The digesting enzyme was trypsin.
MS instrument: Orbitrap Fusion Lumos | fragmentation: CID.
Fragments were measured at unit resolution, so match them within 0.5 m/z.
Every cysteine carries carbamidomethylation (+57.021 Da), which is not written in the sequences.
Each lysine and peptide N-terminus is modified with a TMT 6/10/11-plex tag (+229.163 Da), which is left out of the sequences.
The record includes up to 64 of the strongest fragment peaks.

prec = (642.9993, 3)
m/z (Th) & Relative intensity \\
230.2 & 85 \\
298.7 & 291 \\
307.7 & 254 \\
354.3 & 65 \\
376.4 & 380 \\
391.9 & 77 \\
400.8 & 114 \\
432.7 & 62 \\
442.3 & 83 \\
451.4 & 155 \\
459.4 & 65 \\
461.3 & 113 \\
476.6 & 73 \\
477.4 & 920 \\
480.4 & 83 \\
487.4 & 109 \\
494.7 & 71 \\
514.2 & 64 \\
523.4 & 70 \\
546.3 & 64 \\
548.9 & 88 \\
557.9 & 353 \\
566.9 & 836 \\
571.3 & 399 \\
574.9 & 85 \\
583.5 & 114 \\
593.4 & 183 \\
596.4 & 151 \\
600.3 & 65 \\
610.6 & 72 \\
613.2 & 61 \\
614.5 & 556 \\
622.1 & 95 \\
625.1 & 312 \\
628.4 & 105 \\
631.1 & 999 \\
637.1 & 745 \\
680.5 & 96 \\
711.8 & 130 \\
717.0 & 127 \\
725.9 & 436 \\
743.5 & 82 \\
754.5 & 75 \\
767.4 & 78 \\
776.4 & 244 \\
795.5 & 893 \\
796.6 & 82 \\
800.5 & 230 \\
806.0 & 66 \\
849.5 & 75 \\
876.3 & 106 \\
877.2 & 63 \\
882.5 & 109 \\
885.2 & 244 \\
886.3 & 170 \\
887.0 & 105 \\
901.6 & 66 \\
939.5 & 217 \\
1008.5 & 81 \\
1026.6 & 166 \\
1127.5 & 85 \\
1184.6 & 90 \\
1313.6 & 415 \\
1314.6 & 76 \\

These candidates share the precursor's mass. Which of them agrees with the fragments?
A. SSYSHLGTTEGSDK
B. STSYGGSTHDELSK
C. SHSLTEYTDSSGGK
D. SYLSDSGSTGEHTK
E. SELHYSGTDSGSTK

SYLSDSGSTGEHTK, labeled D.

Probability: 99%
Peak annotations: 307.7 is y3^2, 376.4 is y1, 400.8 is y5^2, 451.4 is y6^2, 459.4 is y2-H2O, 461.3 is b7-H2O^2, 477.4 is y2, 480.4 is b2, 494.7 is y7^2, 523.4 is y8^2, 557.9 is y9-H2O^2, 566.9 is y9^2, 593.4 is b3, 596.4 is y3-H2O, 614.5 is y3, 637.1 is p-H2O^3, 680.5 is b4, 717.0 is b12-H2O^2, 725.9 is b12^2, 743.5 is y4, 776.4 is b13^2, 795.5 is b5, 796.6 is b5 13C, 800.5 is y5, 806.0 is y13^2, 882.5 is b6, 901.6 is y6, 939.5 is b7, 1008.5 is b8-H2O, 1026.6 is b8, 1127.5 is b9, 1184.6 is b10, 1313.6 is b11, 1314.6 is b11 13C